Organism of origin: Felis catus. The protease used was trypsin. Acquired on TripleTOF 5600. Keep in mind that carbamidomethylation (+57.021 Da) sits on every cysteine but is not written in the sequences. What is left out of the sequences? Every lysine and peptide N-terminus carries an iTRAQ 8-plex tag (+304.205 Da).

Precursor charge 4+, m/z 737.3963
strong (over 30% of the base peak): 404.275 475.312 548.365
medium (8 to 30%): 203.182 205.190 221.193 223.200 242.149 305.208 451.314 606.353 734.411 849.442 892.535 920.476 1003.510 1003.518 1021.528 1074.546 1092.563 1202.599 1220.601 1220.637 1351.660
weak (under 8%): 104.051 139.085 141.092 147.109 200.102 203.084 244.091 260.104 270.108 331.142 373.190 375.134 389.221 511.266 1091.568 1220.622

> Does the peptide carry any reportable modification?
No, there is none to report.

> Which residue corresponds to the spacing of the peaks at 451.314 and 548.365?
The spacing comes out at 97.051. That corresponds to proline (P), residue mass 97.053.

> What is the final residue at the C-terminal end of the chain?
That is lysine (K).

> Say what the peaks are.
451.314,y1
548.365,y2
892.535,y6
404.275,b1
475.312,b2
606.353,b3
734.411,b4
849.442,b5
920.476,b6
1021.528,b7
1092.563,b8
1220.622,b9
1351.660,b10
1003.518,b7-H2O
1074.546,b8-H2O
1202.599,b9-H2O
200.102,AQ internal
203.084,AM internal
242.149,LQ internal
244.091,QD internal
260.104,MQ internal
331.142,AMQ internal
373.190,MLQ internal
375.134,MQD internal
104.051,Imm-M

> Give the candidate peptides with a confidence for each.
VAMQDATAQMAMLQFISSGLPK
Confidence in the match: near certain, 99%
Other possibilities: none found